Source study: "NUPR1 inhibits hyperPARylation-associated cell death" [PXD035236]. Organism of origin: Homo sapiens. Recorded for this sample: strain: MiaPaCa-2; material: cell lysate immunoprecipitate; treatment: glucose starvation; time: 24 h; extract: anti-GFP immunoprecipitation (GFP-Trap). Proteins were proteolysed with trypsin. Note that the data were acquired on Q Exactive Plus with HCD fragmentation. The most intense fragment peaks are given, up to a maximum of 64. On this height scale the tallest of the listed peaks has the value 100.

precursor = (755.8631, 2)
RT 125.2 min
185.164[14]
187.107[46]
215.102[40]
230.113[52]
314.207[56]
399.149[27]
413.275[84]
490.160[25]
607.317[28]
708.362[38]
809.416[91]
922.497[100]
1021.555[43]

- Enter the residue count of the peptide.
  Length: 13 residues.

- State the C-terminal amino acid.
  Arginine (R)

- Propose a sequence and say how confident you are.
  1) DVDC(cam)VLTTGEVFR (firm)

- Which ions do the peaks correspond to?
  607.317	y5
708.362	y6
809.416	y7
922.497	y8
1021.555	y9
215.102	b2
490.160	b4
187.107	a2
314.207	int(VLT)

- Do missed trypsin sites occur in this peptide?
  No.